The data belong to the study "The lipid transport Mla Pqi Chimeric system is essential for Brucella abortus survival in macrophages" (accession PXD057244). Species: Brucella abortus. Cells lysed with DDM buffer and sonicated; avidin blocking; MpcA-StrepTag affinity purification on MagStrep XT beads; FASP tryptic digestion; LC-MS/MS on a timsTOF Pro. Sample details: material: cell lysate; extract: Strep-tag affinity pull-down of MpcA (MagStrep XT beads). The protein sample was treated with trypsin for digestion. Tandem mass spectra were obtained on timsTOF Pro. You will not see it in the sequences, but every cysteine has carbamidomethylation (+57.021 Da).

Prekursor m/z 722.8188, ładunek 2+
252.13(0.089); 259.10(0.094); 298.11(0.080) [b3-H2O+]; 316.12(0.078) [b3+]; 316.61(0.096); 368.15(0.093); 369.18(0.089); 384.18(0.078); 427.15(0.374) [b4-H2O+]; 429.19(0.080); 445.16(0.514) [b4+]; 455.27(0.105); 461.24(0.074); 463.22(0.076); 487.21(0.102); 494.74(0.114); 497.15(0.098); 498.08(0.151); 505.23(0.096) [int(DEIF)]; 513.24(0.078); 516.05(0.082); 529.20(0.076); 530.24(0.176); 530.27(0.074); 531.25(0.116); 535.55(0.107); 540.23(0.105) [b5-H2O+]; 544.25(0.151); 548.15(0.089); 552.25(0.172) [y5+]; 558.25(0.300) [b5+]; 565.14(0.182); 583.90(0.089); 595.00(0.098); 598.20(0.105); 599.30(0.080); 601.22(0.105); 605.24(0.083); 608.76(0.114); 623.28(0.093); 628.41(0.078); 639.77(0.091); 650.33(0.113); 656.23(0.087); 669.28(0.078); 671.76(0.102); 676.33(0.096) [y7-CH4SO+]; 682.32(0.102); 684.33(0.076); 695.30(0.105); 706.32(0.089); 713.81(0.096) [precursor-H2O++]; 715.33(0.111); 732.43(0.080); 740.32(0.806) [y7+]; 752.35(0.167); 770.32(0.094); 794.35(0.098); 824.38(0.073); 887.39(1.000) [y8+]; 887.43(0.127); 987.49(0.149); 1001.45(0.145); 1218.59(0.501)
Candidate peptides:
1. EADEIFSTGNM[+15.9949]SK 90%
Formula: C59H93N15O25S
Error: +3.0 ppm
Bonds covered: 5 of 12
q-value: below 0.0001
Protein match: Probable branched-chain-amino-acid aminotransferase (BruAb2_0559, Q578F8)
Precursor neutral mass: 1443.623 Da
Order not shown by the fragments: E1-D3, S7-T8, G9-K13